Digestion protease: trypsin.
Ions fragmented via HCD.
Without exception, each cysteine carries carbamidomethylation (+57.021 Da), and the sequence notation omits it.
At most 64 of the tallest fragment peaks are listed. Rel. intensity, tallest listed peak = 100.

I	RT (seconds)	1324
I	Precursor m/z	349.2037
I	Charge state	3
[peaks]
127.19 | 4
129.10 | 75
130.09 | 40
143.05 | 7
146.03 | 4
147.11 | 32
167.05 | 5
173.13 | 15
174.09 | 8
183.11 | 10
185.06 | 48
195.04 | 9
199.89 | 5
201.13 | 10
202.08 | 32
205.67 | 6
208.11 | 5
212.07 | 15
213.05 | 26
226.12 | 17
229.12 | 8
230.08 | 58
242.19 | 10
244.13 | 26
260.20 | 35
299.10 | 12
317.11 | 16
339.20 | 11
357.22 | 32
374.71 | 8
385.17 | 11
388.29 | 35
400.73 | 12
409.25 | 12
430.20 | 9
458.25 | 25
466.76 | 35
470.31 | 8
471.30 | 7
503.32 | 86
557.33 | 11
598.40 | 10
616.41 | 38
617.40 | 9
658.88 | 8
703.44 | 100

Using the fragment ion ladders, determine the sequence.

Taking the precursor at m/z 349.2037 with its charge of 3+, we get a neutral mass of 1044.589 Da.

From the C-terminus, the y series, with water plus one proton (19.018) as its origin:
y1 147.11: +128.09 = K
y2 260.20: +113.09 = L/I
y3 388.29: +128.09 = K
y4 503.32: +115.03 = D
y5 616.41: +113.09 = L/I
y6 703.44: +87.03 = S
The last y ion falls 342.16 short of MH+, which corresponds to an open gap

b fragments, read from the N-terminus, starting with one proton (1.007):
b2 229.12: +228.11 = possibly D + L/I, or E + V, or M + P (order not shown)
b4 430.20: +201.08 = possibly N + S (order not shown)

Between the cleavages of b 229.12 and y 703.44, by the precursor mass: 114.04 = N

The steps fix <228.11>NSLDKLK, where a mass stands for residues that they leave open. Any L could be I.

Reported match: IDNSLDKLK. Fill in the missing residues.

Gap 228.11 -> ID (228.111)
Its calculated mass is 1044.582 Da, and the precursor gives 1044.589.

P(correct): 0.99
Identified fragments:
129.10  y1-H2O
130.09  y1-NH3
147.11  y1
174.09  NS-CO internal
201.13  a2
202.08  NS internal
229.12  b2
230.08  DN internal
242.19  y2-H2O
244.13  DK internal
260.20  y2
299.10  DNS-H2O internal
317.11  DNS internal
357.22  LDK internal
388.29  y3
400.73  y7-NH3^2
409.25  y7^2
430.20  b4
458.25  y8-NH3^2
466.76  y8^2
503.32  y4
598.40  y5-H2O
616.41  y5
703.44  y6